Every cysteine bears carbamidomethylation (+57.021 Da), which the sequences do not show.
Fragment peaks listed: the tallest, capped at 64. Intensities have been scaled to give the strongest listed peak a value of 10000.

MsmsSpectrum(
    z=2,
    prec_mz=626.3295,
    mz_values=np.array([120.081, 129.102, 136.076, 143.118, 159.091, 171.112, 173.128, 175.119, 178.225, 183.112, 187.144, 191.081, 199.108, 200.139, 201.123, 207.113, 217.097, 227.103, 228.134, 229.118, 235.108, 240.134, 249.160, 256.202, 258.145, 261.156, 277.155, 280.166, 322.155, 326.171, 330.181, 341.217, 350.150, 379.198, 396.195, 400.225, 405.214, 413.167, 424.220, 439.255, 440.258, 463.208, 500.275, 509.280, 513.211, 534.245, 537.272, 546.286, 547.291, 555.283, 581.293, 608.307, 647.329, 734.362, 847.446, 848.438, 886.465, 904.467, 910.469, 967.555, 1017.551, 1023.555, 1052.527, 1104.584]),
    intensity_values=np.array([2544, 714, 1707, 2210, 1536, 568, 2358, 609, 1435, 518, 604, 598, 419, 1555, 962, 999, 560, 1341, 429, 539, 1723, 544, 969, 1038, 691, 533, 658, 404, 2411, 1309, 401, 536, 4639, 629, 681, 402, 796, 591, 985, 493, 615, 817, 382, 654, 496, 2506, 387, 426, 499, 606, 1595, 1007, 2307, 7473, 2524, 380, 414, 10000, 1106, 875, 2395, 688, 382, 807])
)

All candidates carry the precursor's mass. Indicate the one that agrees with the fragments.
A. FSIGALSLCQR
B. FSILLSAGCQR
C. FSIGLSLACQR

C, namely FSIGLSLACQR. Matched b and y ions per candidate: 10 for A, 8 for B and 12 for C.

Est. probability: 0.99
Peak assignments: {"y1": 175.119, "y3": 463.208, "y4": 534.245, "y5": 647.329, "y6": 734.362, "y7": 847.446, "y8": 904.467, "y9": 1017.551, "y9++": 509.280, "y10": 1104.584, "b2": 235.108, "b4": 405.214, "y8-H2O": 886.465, "b2-H2O": 217.097, "b3-H2O": 330.181, "a2": 207.113, "int. IG-CO": 143.118, "int. IG": 171.112, "int. SI-CO": 173.128, "int. SI-H2O": 183.112, "int. SI": 201.123, "int. SIG-H2O": 240.134, "int. SIG": 258.145, "imm. F": 120.081, "y7 13C": 848.438}